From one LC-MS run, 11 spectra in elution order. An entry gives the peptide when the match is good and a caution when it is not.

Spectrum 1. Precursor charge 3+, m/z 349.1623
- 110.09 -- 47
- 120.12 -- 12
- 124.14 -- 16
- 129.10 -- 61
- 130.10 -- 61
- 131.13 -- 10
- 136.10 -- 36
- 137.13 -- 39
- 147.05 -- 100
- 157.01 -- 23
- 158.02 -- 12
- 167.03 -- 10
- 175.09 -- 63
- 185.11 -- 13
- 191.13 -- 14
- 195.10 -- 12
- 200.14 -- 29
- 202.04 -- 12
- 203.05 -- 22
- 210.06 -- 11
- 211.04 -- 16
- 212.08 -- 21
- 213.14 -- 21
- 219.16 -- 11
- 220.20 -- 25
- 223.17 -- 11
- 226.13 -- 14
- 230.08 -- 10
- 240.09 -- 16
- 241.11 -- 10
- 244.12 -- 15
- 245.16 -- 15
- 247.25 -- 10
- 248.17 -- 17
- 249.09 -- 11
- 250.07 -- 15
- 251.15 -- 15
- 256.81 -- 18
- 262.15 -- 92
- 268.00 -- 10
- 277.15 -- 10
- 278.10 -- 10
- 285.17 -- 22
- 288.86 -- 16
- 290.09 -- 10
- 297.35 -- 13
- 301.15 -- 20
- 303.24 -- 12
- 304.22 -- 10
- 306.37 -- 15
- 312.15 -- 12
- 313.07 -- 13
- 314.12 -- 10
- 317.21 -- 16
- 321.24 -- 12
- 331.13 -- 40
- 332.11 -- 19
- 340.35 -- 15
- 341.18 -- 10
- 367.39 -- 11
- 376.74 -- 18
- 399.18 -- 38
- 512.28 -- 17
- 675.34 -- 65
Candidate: M(+15.99)EQELHSR [99%]
Annotated peaks: immonium H 110.09, a1 120.12, y1 175.09, y4++ 256.81, y2 262.15, b2 277.15, y5++ 321.24, y3 399.18, y4 512.28

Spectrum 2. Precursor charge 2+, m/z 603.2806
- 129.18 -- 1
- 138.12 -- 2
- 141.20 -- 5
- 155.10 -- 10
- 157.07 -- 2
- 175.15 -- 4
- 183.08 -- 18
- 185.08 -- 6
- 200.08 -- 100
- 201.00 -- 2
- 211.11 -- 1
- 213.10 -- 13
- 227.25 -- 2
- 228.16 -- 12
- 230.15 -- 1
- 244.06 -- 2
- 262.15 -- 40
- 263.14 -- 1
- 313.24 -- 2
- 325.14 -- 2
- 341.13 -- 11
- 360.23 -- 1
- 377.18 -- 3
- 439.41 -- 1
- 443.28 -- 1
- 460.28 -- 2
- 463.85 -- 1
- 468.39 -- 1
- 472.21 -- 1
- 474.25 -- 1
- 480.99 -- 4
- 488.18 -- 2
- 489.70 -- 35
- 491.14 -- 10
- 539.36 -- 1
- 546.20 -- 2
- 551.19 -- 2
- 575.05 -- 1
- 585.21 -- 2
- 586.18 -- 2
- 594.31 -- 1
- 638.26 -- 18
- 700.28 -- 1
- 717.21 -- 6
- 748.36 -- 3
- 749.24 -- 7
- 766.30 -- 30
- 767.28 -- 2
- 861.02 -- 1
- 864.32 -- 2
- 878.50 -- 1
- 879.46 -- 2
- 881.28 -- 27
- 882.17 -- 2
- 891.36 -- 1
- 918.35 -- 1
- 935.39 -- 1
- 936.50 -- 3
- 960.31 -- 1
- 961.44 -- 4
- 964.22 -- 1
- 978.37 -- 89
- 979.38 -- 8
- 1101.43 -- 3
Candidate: NLPDQFNDSR [99%]
Annotated peaks: y1 175.15, a2 200.08, b2 228.16, y2-H2O 244.06, y2 262.15, b3 325.14, y3 377.18, y8++ 489.70, y4 491.14, y5 638.26, y6-H2O 748.36, y6-NH3 749.24, y6 766.30, y6 isotope 767.28, y7-NH3 864.32, y7 881.28, y7 isotope 882.17, y8-NH3 961.44, y8 978.37, y8 isotope 979.38

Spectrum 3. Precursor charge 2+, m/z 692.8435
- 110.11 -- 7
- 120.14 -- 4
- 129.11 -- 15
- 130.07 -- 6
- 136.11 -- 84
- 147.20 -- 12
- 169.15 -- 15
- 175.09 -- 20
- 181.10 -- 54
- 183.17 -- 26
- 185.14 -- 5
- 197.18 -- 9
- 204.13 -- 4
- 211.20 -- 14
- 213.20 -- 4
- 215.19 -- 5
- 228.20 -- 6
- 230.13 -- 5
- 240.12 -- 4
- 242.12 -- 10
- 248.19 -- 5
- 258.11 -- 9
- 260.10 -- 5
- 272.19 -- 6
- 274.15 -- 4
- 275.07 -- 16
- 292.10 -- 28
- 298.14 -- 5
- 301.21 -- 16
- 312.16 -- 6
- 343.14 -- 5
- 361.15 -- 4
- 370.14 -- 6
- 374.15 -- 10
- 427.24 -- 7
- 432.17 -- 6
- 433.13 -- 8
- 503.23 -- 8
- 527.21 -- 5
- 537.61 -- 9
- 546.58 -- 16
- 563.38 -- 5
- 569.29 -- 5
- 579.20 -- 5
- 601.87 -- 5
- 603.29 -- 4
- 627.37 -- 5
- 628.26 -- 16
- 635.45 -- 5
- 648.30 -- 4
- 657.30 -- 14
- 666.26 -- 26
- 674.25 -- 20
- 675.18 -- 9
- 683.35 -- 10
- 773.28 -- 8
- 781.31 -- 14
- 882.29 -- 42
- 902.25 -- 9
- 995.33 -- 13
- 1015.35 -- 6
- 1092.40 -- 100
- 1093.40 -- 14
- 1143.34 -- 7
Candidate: IQQLEGFHC(+57.02)PR [90%]
Annotated peaks: immonium H 110.11, immonium F 120.14, y1 175.09, b2 242.12, y2 272.19, b3 370.14, y3 432.17, y4 569.29, y6 773.28, y7 902.25, y8 1015.35

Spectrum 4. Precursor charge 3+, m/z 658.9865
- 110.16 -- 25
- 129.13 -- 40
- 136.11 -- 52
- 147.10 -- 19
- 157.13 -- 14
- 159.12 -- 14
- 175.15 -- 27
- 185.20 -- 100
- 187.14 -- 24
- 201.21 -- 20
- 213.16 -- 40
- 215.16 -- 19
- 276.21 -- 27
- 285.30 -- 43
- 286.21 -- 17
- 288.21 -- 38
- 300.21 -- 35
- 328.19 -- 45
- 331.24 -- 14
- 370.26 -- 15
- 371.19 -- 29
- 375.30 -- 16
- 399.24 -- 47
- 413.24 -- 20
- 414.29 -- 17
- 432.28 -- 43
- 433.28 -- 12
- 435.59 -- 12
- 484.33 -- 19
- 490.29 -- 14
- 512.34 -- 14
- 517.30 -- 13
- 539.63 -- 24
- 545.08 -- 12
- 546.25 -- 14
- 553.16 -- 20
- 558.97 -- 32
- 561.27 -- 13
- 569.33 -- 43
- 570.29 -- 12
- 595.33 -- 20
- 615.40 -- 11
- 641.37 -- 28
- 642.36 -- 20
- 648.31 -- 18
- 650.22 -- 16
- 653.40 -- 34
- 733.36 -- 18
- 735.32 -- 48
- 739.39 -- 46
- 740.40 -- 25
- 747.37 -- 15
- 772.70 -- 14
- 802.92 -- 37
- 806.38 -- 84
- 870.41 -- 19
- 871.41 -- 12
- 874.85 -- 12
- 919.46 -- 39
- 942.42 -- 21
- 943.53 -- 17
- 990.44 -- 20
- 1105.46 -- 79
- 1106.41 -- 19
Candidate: GEDLREQNYMGLHTVGR [99%]
Annotated peaks: immonium H 110.16, immonium Y 136.11, y1-H2O 157.13, a2 159.12, y1 175.15, b2 187.14, y2-NH3 215.16, y5++ 285.30, y3 331.24, y7++ 370.26, y4 432.28, y4 isotope 433.28, y9++ 517.30, y14+++ 558.97, y5 569.33, y5 isotope 570.29, y7 739.39, y7 isotope 740.40, y8 870.41, y8 isotope 871.41, b8 942.42, b9 1105.46, b9 isotope 1106.41

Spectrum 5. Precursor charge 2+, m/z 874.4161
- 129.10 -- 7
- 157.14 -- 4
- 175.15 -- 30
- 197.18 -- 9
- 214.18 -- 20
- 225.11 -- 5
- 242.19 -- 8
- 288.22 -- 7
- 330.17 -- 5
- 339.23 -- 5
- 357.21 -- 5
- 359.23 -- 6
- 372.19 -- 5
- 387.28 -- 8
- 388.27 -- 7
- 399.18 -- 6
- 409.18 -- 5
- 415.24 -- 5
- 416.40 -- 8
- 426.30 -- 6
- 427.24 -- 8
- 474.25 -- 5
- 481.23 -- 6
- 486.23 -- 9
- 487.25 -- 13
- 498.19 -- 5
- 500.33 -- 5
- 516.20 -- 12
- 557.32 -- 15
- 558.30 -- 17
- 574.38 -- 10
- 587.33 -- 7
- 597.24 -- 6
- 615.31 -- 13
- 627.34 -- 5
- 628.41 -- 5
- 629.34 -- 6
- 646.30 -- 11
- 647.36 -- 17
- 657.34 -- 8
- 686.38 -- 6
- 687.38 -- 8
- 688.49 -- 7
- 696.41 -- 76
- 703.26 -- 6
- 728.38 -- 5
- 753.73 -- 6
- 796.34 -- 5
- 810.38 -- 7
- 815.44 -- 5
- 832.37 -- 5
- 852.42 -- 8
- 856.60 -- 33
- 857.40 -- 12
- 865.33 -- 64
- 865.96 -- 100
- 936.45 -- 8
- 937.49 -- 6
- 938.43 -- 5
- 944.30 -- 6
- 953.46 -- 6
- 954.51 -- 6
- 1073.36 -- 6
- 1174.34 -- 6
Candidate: QIDSLTEEEEGWRR [99%]
Annotated peaks: y1-H2O 157.14, y1 175.15, a2 214.18, b2-NH3 225.11, b2 242.19, b3-H2O 339.23, b3 357.21, a4 416.40, b4-H2O 426.30, b4-NH3 427.24, y7++ 481.23, y3-NH3 500.33, b5 557.32, y4 574.38, y5-NH3 686.38, y11++ 696.41, y5 703.26, y13++ 810.38, y6-NH3 815.44, y6 832.37, precursor-H2O++ 865.33

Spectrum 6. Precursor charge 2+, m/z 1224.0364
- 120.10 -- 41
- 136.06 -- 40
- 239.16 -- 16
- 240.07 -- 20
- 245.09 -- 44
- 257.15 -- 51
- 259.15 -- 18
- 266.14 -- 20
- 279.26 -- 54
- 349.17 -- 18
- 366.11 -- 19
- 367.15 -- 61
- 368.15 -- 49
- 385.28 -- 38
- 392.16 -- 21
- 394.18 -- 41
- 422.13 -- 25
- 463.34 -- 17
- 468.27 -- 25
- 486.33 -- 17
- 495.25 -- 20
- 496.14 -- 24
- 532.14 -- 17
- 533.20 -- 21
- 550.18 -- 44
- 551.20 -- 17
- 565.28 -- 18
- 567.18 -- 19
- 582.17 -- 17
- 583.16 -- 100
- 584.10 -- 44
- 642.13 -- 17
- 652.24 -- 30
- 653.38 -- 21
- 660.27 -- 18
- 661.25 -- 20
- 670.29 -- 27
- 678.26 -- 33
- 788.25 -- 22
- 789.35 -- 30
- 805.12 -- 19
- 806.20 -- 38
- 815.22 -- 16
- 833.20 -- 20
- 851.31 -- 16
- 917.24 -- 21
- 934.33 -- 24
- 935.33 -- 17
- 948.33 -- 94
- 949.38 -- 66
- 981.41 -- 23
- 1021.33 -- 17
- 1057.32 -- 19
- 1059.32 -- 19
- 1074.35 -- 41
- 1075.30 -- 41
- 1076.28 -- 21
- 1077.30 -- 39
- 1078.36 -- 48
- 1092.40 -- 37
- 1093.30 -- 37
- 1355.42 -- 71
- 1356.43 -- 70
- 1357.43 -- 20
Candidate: SGGGYQQQQSAPPATTDSYDEFL [90%]
Annotated peaks: immonium F 120.10, immonium Y 136.06, b4 259.15, y2 279.26, b5 422.13, b6-H2O 532.14, b6-NH3 533.20, b6 550.18, b6 isotope 551.20, b7-H2O 660.27, b7-NH3 661.25, b7 678.26, b8-H2O 788.25, b8-NH3 789.35, b8 806.20, b9-NH3 917.24, b9 934.33, b9 isotope 935.33, b10 1021.33, b11-H2O 1074.35, b11 1092.40, y12 1355.42, y12 isotope 1356.43

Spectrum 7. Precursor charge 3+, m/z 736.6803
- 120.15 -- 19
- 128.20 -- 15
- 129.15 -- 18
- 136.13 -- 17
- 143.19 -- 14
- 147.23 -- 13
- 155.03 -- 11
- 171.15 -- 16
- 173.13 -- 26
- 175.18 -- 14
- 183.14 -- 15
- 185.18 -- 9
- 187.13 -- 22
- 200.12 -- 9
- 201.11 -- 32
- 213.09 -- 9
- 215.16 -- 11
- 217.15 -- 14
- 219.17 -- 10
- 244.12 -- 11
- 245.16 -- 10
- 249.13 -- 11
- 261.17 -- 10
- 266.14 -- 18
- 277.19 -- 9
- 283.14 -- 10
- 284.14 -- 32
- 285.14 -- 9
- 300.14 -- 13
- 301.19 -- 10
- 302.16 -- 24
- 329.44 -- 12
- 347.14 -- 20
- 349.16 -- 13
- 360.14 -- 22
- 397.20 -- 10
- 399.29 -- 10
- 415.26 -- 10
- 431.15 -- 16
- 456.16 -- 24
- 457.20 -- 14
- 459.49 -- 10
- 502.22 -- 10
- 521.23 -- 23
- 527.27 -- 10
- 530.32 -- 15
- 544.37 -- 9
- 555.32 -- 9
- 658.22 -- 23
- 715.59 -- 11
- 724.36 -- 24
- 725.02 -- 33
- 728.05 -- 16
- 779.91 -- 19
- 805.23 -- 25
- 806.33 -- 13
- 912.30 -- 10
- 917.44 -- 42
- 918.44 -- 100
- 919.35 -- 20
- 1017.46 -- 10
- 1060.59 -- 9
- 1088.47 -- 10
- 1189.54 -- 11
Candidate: AETLM(+15.99)AQPFDAVIFHGDSDK [99%]
Annotated peaks: immonium F 120.15, y1-H2O 129.15, y1 147.23, a2 173.13, y3++ 175.18, b2 201.11, y2-H2O 244.12, y5++ 261.17, b3-H2O 284.14, b3 302.16, y3 349.16, b4-H2O 397.20, b4 415.26, y5 521.23, y6 658.22, y13++ 724.36, y7 805.23, y7 isotope 806.33, y8 918.44, y8 isotope 919.35, y9 1017.46, y10 1088.47

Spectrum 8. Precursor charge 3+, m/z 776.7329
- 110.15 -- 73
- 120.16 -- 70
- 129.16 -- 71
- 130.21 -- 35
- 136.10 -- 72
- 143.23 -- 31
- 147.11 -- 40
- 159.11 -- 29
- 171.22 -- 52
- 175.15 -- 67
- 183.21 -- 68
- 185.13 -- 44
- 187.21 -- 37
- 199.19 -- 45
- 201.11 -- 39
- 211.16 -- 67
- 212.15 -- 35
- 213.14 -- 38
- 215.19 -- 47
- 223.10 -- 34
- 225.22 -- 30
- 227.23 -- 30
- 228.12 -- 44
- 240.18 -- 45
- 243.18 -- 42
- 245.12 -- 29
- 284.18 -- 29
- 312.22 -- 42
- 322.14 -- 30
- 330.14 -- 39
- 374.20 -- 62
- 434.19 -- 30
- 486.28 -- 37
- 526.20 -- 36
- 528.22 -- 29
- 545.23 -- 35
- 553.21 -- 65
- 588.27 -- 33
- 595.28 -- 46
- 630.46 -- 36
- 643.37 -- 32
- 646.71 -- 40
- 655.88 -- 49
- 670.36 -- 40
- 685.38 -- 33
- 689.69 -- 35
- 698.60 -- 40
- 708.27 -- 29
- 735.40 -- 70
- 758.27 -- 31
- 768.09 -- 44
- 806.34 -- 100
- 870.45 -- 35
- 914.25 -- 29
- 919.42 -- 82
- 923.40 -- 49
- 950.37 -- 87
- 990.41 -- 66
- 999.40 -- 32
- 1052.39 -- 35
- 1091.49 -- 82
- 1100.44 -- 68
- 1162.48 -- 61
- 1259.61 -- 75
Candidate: QQGSTADMIHPIVPLIAYMSR [90%]
Annotated peaks: immonium H 110.15, immonium Y 136.10, y1 175.15, y2-NH3 245.12, y11++ 630.46, y17+++ 643.37, b13++ 689.69, y12++ 698.60, b9-H2O or y16++ 914.25, y8 950.37, y20++ 1100.44, y10 1162.48, y11 1259.61

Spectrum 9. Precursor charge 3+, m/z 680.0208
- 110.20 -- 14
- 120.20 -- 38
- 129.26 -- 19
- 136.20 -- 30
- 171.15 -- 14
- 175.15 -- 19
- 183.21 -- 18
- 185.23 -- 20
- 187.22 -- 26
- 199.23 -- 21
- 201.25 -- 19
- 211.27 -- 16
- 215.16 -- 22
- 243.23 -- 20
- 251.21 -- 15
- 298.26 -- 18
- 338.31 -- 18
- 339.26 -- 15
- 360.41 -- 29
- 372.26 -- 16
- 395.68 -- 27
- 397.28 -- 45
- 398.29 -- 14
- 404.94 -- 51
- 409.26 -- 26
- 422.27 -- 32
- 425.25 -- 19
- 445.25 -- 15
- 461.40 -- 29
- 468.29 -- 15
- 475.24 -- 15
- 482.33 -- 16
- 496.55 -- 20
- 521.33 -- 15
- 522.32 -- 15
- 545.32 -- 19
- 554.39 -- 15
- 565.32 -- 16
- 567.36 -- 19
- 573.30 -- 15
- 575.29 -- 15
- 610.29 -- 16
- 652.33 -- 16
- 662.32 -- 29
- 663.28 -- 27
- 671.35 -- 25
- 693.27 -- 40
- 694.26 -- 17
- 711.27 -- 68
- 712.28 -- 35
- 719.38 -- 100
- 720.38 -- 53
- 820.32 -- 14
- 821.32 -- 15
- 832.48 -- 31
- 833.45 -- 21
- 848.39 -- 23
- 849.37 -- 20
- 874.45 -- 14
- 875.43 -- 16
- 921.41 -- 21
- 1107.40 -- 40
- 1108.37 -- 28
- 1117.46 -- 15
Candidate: HIEDDTPLADVLPTVFQK [99%]
Annotated peaks: immonium F 120.20, b2 251.21, y6++ 360.41, b7++ 404.94, y3 422.27, b8++ 461.40, y4 521.33, b10-H2O++ 545.32, b10++ 554.39, b5 610.29, b6-H2O 693.27, b6-H2O isotope 694.26, b6 711.27, b6 isotope 712.28, y6 719.38, y6 isotope 720.38, y7 832.48, y7 isotope 833.45, b8 921.41, b10 1107.40, b10 isotope 1108.37, y10 1117.46

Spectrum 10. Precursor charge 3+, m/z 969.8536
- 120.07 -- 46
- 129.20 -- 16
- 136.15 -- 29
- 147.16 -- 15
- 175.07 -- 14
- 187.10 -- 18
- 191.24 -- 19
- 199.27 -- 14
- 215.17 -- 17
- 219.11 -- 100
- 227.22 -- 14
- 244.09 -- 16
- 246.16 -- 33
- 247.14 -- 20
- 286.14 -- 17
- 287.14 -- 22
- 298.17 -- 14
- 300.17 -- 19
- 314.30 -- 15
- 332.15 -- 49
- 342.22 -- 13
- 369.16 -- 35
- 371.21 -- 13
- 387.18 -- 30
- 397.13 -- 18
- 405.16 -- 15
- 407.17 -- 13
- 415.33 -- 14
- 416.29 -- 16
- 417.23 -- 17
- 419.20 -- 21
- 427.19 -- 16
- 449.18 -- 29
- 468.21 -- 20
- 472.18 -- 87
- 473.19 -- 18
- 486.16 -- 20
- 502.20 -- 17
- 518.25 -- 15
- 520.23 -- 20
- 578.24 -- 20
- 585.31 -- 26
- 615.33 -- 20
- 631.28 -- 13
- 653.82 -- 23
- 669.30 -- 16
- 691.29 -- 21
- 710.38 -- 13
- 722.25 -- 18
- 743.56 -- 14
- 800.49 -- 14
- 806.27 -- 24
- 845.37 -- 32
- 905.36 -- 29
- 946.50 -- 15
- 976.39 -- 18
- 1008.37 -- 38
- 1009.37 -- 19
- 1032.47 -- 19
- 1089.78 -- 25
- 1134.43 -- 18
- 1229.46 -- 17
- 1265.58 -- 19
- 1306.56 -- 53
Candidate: FVGNDINALKGVLSTIGSIYGEQDAVVK [90%]
Annotated peaks: immonium F 120.07, immonium Y 136.15, y1 147.16, a2 219.11, y2 246.16, b3-H2O 286.14, y4 416.29, y8 845.37, y9 1008.37, y9 isotope 1009.37, b20++ 1032.47, y12 1265.58

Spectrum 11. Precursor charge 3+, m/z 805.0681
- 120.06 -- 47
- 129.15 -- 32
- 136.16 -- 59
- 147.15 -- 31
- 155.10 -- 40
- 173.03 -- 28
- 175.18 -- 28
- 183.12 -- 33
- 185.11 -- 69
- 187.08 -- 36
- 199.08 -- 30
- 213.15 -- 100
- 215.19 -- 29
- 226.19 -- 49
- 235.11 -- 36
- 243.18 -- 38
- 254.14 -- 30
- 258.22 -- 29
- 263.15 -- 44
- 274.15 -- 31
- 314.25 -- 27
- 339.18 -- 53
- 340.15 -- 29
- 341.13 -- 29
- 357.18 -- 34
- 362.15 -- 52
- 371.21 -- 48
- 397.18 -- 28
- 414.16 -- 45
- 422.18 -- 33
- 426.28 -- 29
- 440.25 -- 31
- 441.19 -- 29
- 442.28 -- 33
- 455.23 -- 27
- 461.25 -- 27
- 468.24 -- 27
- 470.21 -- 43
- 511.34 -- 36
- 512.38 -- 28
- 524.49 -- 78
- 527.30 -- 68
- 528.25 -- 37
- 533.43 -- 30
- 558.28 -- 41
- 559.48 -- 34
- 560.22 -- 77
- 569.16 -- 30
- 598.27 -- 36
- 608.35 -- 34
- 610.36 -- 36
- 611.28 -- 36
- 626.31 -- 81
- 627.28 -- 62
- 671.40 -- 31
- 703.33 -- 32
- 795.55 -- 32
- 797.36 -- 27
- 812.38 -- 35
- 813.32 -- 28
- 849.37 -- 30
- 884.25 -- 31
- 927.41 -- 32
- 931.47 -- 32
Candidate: QELTPLLAPLAEESANETGMGNK [60%] / DFVVLTGNAYLEQLDSNITGDK via the M+1 peak [10%] / anything else [30%]
Annotated peaks under the best match: y1-H2O 129.15, y1 147.15, y2-H2O 243.18, b2 258.22, b3 371.21, b4-NH3 455.23, y9++ 461.25, y11++ or b5 569.16, b13++ 703.33, b7 795.55, b8-NH3 849.37

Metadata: The sample originates from Salmonella phage SPN3US. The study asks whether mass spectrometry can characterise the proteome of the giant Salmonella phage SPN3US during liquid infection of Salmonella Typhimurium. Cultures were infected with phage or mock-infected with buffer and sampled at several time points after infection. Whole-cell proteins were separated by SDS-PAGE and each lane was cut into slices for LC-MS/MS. enzyme=trypsin. Spectra from Orbitrap Fusion Lumos. Fragment tolerance: 0.5 m/z.